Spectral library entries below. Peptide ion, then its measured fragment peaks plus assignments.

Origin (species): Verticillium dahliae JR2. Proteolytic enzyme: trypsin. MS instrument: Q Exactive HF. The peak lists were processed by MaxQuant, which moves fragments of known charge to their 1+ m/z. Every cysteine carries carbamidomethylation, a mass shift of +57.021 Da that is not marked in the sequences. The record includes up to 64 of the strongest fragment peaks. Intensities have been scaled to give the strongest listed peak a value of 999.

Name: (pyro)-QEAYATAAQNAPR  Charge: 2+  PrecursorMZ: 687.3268
- 136.08: 999 [Imm-Y]
- 828.43: 627 [y8]
- 727.39: 446 [y7]
- 656.35: 428 [y6]
- 899.47: 423 [y9]
- 475.18: 335 [b4]
- 447.19: 282 [a4]
- 272.17: 242 [y2]
- 129.10: 198
- 585.31: 180 [y5]
- 881.46: 180 [y9-H2O]
- 312.12: 163 [b3]
- 940.46: 134
- 629.25: 127 [b6-H2O]
- 486.22: 110
- 457.25: 102 [y4]
- 614.32: 101
- 343.21: 97 [y3]
- 546.22: 93 [b5]
- 235.11: 87 [int AY]
- 207.11: 78 [int AY-CO]
- 712.35: 78
- 175.12: 77 [y1]
- 811.41: 77 [y8-NH3]
- 810.41: 75
- 700.29: 70 [b7-H2O]
- 120.08: 60
- 647.27: 54 [b6]
- 939.45: 51
- 711.35: 50
- 318.14: 49 [int YAT-H2O]
- 173.09: 49 [int AT]
- 982.50: 46
- 1110.59: 45
- 226.12: 43
- 255.14: 42 [y2-NH3]
- 853.44: 41
- 110.07: 41
- 143.12: 39
- 284.12: 39 [a3]
- 147.11: 36
- 389.18: 31
- 300.15: 30
- 241.08: 30 [b2]
- 981.51: 30
- 119.05: 30
- 336.16: 29 [int YAT]
- 710.35: 29 [y7-NH3]
- 974.48: 28
- 487.75: 27
- 187.14: 27
- 215.14: 27
- 102.06: 26 [Imm-E]
- 522.76: 26 [y10-H2O++]
- 246.09: 25
- 155.08: 25 [int AT-H2O]
- 243.11: 24 [int QN]
- 145.10: 24 [int AT-CO]
- 672.30: 24
- 130.09: 24
- 101.07: 23 [Imm-Q]
- 983.49: 23
- 800.91: 23
- 568.28: 22 [y5-NH3]
Certainty: near certain

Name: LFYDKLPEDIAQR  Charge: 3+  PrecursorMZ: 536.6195
- 828.42: 999 [y7]
- 120.08: 502 [Imm-F]
- 233.16: 406 [a2]
- 129.10: 299
- 520.28: 219 [int YDKL]
- 136.08: 156 [Imm-Y]
- 143.12: 145
- 487.30: 138 [y4]
- 175.12: 114 [y1]
- 244.13: 111 [int DK]
- 941.51: 107 [y8]
- 299.06: 106
- 256.20: 104
- 502.27: 102
- 788.45: 93
- 374.22: 84 [y3]
- 407.19: 83 [int YDK]
- 261.16: 82 [b2]
- 602.32: 77 [y5]
- 942.50: 64
- 283.14: 61
- 226.12: 60
- 667.34: 54 [b5]
- 731.37: 46 [y6]
- 357.21: 38 [int DKL]
- 266.17: 38
- 524.33: 37
- 339.20: 36
- 649.33: 34 [b5-H2O]
- 389.18: 32
- 147.11: 20
- 659.41: 19
- 272.17: 19
- 426.17: 18 [int FYD]
- 262.67: 18
- 173.09: 18
- 201.12: 18
- 385.21: 17
- 200.10: 17 [int AQ]
- 270.18: 17
- 418.26: 16
- 284.20: 16
- 414.71: 16 [y7++]
- 387.27: 15
- 129.09: 15
- 554.26: 15 [int FYDK]
- 901.54: 15
- 199.11: 14 [int PE-CO]
- 199.18: 14
- 201.09: 14
- 197.16: 14
- 211.18: 13
- 811.40: 13 [y7-NH3]
- 706.37: 13
- 674.85: 13
- 342.13: 12 [int PED]
- 183.11: 12
- 492.28: 12
- 130.09: 11
- 227.10: 11 [int PE]
- 242.19: 11 [int KL]
- 1559.47: 11
- 244.16: 10 [y4++]
- 861.41: 10
Certainty: near certain

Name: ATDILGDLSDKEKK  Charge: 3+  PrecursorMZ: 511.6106
- 1019.54: 999 [y9]
- 201.12: 769 [int LS]
- 1132.62: 736 [y10]
- 145.10: 536 [a2]
- 229.12: 392 [int DI]
- 173.09: 380 [b2]
- 270.11: 336 [b3-H2O]
- 734.41: 302 [y6]
- 847.49: 299 [y7]
- 288.12: 297 [b3]
- 129.10: 287 [y1-H2O]
- 147.11: 232 [y1]
- 286.14: 231 [int LGD]
- 155.08: 224 [b2-H2O]
- 136.08: 202
- 275.21: 187 [y2]
- 143.12: 167 [int LG-CO]
- 1245.70: 164 [y11]
- 199.18: 164 [int IL-CO]
- 130.09: 150 [y1-NH3]
- 127.09: 138
- 532.35: 136 [y4]
- 217.08: 132 [int TD]
- 110.06: 123
- 330.16: 122 [int TDI]
- 745.33: 120
- 680.87: 113 [y12++]
- 858.42: 87
- 373.21: 84 [a4]
- 120.08: 83
- 962.50: 82 [y8]
- 873.43: 78
- 986.52: 78
- 240.13: 74
- 501.27: 69 [y9-H2O++]
- 380.87: 64
- 171.11: 63 [int LG]
- 386.24: 57 [y3-H2O]
- 731.89: 57
- 401.20: 55 [b4]
- 227.18: 54 [int IL]
- 460.20: 52 [int SDKE]
- 110.07: 51
- 557.81: 51 [y10-H2O++]
- 209.10: 51
- 257.20: 49 [y2-H2O]
- 342.20: 46 [int DIL]
- 312.15: 41
- 404.25: 40 [y3]
- 891.45: 29
- 647.37: 29 [y5]
- 215.14: 28
- 588.30: 27
- 600.34: 26
- 171.08: 26
- 481.76: 26 [y8++]
- 1001.53: 26 [y9-H2O]
- 198.12: 25
- 223.87: 24
- 558.31: 23 [y10-NH3++]
- 601.28: 23
- 1004.53: 23
- 189.09: 22 [int TD-CO]
- 1086.54: 21
Certainty: near certain

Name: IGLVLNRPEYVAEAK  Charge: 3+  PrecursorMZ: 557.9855
- 1558.86: 999 [y14]
- 1289.68: 746 [y11]
- 1388.75: 549 [y12]
- 218.15: 534 [y2]
- 129.10: 314 [y1-H2O]
- 171.11: 244 [b2]
- 1501.84: 228 [y13]
- 173.09: 223 [int AE-CO]
- 830.48: 215
- 147.11: 200 [y1]
- 284.20: 188 [b3]
- 185.17: 185 [int LV-CO]
- 145.10: 173
- 729.42: 149
- 1176.60: 147 [y10]
- 943.55: 146
- 130.09: 144 [y1-NH3]
- 143.12: 139 [a2]
- 329.18: 132 [y3-H2O]
- 1072.53: 131
- 1171.59: 122
- 1042.56: 121
- 270.18: 119 [int GLV]
- 1341.71: 117
- 418.23: 110 [y4]
- 200.14: 109 [y2-H2O]
- 213.16: 103 [int LV]
- 502.30: 92
- 872.46: 89
- 1342.70: 88
- 136.08: 78 [Imm-Y]
- 244.17: 78
- 120.08: 76
- 201.09: 73 [int AE]
- 239.18: 72
- 355.27: 69 [a4]
- 403.23: 68
- 201.12: 65 [y2-NH3]
- 305.36: 43
- 643.34: 42
- 1143.57: 42
- 215.14: 40
- 175.12: 37
- 906.44: 36
- 347.19: 35 [y3]
- 1584.37: 34
- 1141.63: 34
- 227.10: 32 [int PE]
- 615.38: 31
- 384.23: 27 [int LNR]
- 1213.68: 27
- 169.13: 26
- 680.36: 26 [y6]
- 187.14: 26
- 222.94: 25
- 222.96: 25
- 169.10: 24
- 383.26: 24 [b4]
- 959.46: 23
- 199.11: 23 [int PE-CO]
- 517.30: 22 [y5]
- 1144.60: 21
- 1284.66: 21
- 185.13: 20
Certainty: near certain

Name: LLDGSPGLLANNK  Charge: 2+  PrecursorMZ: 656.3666
- 199.18: 999 [a2]
- 826.48: 913 [y8]
- 1085.56: 501 [y11]
- 247.07: 269
- 227.18: 257 [b2]
- 446.24: 247 [y4]
- 355.16: 207
- 559.32: 159 [y5]
- 204.13: 158
- 375.20: 156 [y3]
- 129.10: 141 [y1-H2O]
- 260.09: 130 [int DGS]
- 104.05: 122
- 951.45: 111
- 970.54: 106 [y10]
- 809.45: 105 [y8-NH3]
- 1067.54: 104 [y11-H2O]
- 373.17: 88 [int LDGS]
- 450.27: 87
- 729.42: 84 [y7]
- 342.20: 83 [b3]
- 242.08: 79 [int DGS-H2O]
- 413.74: 78 [y8++]
- 303.20: 76
- 155.08: 76 [int PG]
- 219.08: 74
- 837.40: 72
- 201.07: 71
- 286.14: 70 [int LDG]
- 229.12: 68 [int LD]
- 201.12: 67 [int LD-CO]
- 971.53: 63
- 327.17: 62
- 261.15: 61 [y2]
- 913.50: 59 [y9]
- 708.35: 59
- 268.16: 59 [int PGL]
- 174.06: 51
- 147.11: 50 [y1]
- 672.40: 49 [y6]
- 458.26: 49
- 222.80: 48
- 244.09: 27
- 241.19: 26
- 381.25: 26 [int PGLL]
- 240.13: 25
- 159.11: 25
- 345.18: 23
- 579.31: 21
- 681.36: 21
- 136.08: 21
- 358.17: 21 [y3-NH3]
- 120.08: 21
- 130.09: 21 [y1-NH3]
- 566.33: 21 [int PGLLAN]
- 353.25: 20
- 1179.53: 20
- 127.09: 20 [int PG-CO]
- 145.06: 20 [int GS]
- 1064.53: 20
- 1198.64: 20 [y12]
- 502.18: 20
- 186.12: 20
- 169.13: 19
Certainty: near certain

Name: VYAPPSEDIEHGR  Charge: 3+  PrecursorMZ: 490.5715
- 645.33: 999
- 136.08: 610 [Imm-Y]
- 215.14: 599
- 229.15: 409
- 235.14: 380 [a2]
- 110.07: 370 [Imm-H]
- 1136.52: 369 [y10]
- 129.10: 309
- 419.24: 304
- 243.13: 270
- 1039.48: 254 [y9]
- 175.12: 246 [y1]
- 141.10: 185
- 263.14: 183 [b2]
- 391.70: 169
- 605.76: 151
- 614.76: 142
- 520.24: 133 [y9++]
- 169.10: 127
- 376.89: 126
- 222.72: 116
- 851.44: 79
- 538.19: 76
- 942.43: 70 [y8]
- 556.20: 69
- 780.40: 65
- 782.39: 62
- 584.19: 61
- 548.28: 58
- 850.44: 58
- 670.28: 57
- 779.40: 56
- 245.08: 54
- 182.04: 53
- 550.24: 51
- 175.13: 49
- 102.06: 48 [Imm-E]
- 679.29: 47
- 340.12: 47
- 481.76: 41
- 611.34: 40
- 147.08: 40
- 263.07: 40
- 954.67: 40
- 631.34: 39
- 199.07: 39
- 953.85: 39
- 155.12: 39
- 309.61: 38
- 147.11: 37
- 938.70: 37
- 238.14: 36
- 250.54: 35
- 217.08: 35
- 369.20: 34 [y3]
- 508.83: 33
- 420.00: 33
- 174.42: 30
Certainty: near certain